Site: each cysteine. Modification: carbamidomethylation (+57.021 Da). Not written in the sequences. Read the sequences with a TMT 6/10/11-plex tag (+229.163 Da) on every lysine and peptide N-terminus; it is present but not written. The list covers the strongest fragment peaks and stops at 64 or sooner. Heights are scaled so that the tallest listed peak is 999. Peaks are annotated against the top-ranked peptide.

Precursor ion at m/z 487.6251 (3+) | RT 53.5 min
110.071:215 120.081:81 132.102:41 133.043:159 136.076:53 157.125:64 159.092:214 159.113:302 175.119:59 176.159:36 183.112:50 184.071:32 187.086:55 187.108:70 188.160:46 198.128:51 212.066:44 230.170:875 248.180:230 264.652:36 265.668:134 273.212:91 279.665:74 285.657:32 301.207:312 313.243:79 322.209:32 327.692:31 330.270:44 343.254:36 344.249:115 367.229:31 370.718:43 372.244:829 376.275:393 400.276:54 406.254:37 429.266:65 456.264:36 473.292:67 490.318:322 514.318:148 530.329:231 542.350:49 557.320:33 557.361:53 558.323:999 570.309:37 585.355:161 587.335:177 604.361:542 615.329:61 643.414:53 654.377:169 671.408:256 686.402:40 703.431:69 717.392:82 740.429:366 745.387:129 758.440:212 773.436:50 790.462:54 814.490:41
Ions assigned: 376.275 -> y1 +K | 490.318 -> y2 +N | 604.361 -> y3 +N | 703.431 -> y4 +V | 790.462 -> y5 +S | 301.207 -> b1 +A | 372.244 -> b2 +A | 558.323 -> b3 +W | 671.408 -> b4 +I | 758.440 -> b5 +S | 473.292 -> y2-NH3 | 587.335 -> y3-NH3 | 686.402 -> y4-NH3 | 773.436 -> y5-NH3 | 740.429 -> b5-H2O | 273.212 -> a1 | 344.249 -> a2 | 530.329 -> a3 | 643.414 -> a4 | 159.113 -> internal SV-CO | 187.108 -> internal SV | 159.092 -> imm. W | 230.170 -> tag ion
Assignment: AAWISVNNK
Reliability: 0.99
Mods: only the fixed ones | Precursor mass error: -1.2 ppm | Cleavages seen: 8 of 8 | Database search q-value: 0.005 | Order not fixed by the main ion series: none

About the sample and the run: Sample species: Oreochromis niloticus niloticus. Digestion was done with trypsin. Instrument: Q Exactive (fragmentation by HCD).